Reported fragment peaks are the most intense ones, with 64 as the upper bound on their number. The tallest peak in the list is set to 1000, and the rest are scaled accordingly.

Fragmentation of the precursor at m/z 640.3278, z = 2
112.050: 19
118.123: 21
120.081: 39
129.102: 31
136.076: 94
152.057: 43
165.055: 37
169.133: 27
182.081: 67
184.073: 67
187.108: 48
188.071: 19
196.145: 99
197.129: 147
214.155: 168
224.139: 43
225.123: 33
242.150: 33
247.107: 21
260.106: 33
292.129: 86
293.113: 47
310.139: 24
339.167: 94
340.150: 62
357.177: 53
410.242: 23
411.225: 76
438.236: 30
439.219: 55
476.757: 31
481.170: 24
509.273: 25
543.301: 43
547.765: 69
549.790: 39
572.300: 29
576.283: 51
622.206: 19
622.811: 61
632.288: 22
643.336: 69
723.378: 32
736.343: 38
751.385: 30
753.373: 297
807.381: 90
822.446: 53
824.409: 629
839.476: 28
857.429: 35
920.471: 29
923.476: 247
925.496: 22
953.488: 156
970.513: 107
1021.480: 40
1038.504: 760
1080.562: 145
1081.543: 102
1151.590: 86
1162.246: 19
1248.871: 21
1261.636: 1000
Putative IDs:
  QLDVAGRVMQY (very high)
Calculated mass: 1278.6391 Da
Explained intensity: 63%
Backbone bonds with an ion: 8 of 10
From protein: Phosphofurin acidic cluster sorting protein 1 (PACS1, Q6VY07)
Protein positions: 703-713
Species: Homo sapiens
Stretches of unproven order: G6-V8
Peak identities:
mz,ion
136.076,imm(Y)
182.081,y1
214.155,a2
224.139,b2-H2O
225.123,b2-NH3
242.150,b2
260.106,MQ internal
292.129,y2-H2O
293.113,y2-NH3
310.139,y2
339.167,b3-H2O
340.150,b3-NH3
357.177,b3
438.236,b4-H2O
439.219,b4-NH3
476.757,b9-H2O²⁺
509.273,b5-H2O
549.790,b10²⁺
723.378,b7-NH3
736.343,y6-NH3
753.373,y6
807.381,y7-NH3
822.446,b8-NH3
824.409,y7
839.476,b8
923.476,y8
953.488,b9-NH3
970.513,b9
1021.480,y9-NH3
1038.504,y9
1080.562,b10-H2O
1081.543,b10-NH3
1151.590,y10

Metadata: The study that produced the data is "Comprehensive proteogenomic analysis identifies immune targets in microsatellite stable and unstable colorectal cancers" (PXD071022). The sample was sourced from Homo sapiens. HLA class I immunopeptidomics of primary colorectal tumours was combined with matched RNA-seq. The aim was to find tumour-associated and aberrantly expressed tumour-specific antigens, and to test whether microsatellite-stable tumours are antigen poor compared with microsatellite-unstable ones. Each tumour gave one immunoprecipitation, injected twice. The sample: material: primary tumor tissue (rectum); clinical group: rectum adenocarcinoma; extract: HLA class I peptides (W6/32 immunoprecipitation). Keep in mind that nobody digested this sample with a protease before measuring it. Instrument of acquisition: Orbitrap Ascend.